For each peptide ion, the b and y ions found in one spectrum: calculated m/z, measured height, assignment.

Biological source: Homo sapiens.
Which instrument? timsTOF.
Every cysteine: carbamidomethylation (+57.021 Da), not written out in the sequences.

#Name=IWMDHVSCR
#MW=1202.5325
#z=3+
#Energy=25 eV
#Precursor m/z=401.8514
mz	rel_int	label
521.250	999	y4
422.182	755	y3
329.658	624	y5 2+
546.238	575	b4
545.732	570	y8 2+
904.376	546	y7
452.692	541	y7 2+
335.150	385	y2
387.172	380	y6 2+
773.336	336	y6
658.309	288	y5

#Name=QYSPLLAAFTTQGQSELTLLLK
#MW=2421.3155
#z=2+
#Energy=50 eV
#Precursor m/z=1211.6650
mz	rel_int	label
1101.651	999	y10
486.365	826	y4
991.525	586	b9
1229.710	586	y11
1330.758	480	y12

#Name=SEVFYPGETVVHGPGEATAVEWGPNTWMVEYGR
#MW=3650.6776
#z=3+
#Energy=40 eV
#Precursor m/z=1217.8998
mz	rel_int	label
1172.050	999	b22 2+
626.793	859	y10 2+
1079.010	831	b21 2+
1515.192	719	b28 2+
1595.240	681	y29 2+
463.219	672	b4
754.355	560	y6
964.955	532	b19 2+
1014.489	504	b20 2+
1252.578	495	y10
1309.599	476	y11
1155.525	364	y9
1624.721	364	y13

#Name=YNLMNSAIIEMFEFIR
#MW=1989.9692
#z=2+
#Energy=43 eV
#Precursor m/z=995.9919
mz	rel_int	label
907.434	999	b8
794.350	811	b7
278.114	734	b2
1084.550	640	y8
391.198	615	b3
564.314	589	y4
636.281	589	b5
1268.671	589	y10
435.271	555	y3
522.238	538	b4
1600.786	538	y13
711.382	470	y5
842.423	470	y6
1469.746	444	y12
1020.518	393	b9
1197.634	376	y9
971.466	359	y7
1355.703	256	y11
723.313	222	b6

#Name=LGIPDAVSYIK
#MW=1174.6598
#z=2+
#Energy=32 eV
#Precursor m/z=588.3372
mz	rel_int	label
892.477	999	y8
1062.583	330	y10
795.425	327	y7
680.398	282	y6
609.361	259	y5
567.314	207	b6
423.260	188	y3
510.292	176	y4
1005.562	131	y9

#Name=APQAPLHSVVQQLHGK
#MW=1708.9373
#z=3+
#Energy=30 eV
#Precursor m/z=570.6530
mz	rel_int	label
771.431	999	y14 2+
671.883	763	y12 2+
707.402	710	y13 2+
710.394	710	y6
566.815	406	y10 2+
715.389	388	b7
405.235	373	y7 2+
401.714	320	b8 2+
341.193	317	y3
454.277	297	y4
498.285	289	y9 2+
809.463	287	y7
358.198	254	b7 2+
819.957	249	y15 2+
368.193	223	b4
451.248	190	b9 2+
995.563	180	y9
1128.616	165	b11
578.330	162	b6
1000.557	147	b10
628.841	145	b12 2+
901.489	112	b9
623.357	109	y11 2+
1132.622	107	y10
753.912	99	b14 2+
908.531	94	y8
297.156	86	b3
582.336	58	y5

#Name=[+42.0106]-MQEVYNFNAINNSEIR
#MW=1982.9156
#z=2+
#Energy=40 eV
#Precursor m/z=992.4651
mz	rel_int	label
530.228	999	b4
288.203	762	y2
1030.528	580	y9
504.278	469	y4
845.448	298	y7
431.159	293	b3
807.334	293	b6
1454.702	237	y12
954.403	212	b7
732.363	202	y6
618.321	187	y5
1139.483	161	b9
1291.639	141	y11
1177.596	126	y10
693.291	116	b5

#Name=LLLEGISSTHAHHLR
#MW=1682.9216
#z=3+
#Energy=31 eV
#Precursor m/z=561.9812
mz	rel_int	label
729.384	999	y13 2+
672.842	960	y12 2+
608.321	595	y11 2+
523.268	572	y9 2+
562.321	361	y4
1045.529	325	y9
770.417	234	y6
385.712	225	y6 2+
227.175	171	b2
785.926	167	y14 2+
633.358	163	y5
561.811	140	b11 2+
317.183	138	y5 2+
436.236	134	y7 2+
579.810	121	y10 2+
871.465	112	y7
340.259	88	b3
479.752	78	y8 2+
958.497	65	y8
288.203	56	y2
698.870	56	b13 2+
526.324	50	b5
425.262	41	y3
1158.613	41	y10
1215.634	36	y11
469.302	33	b4
639.408	28	b6
1344.677	24	y12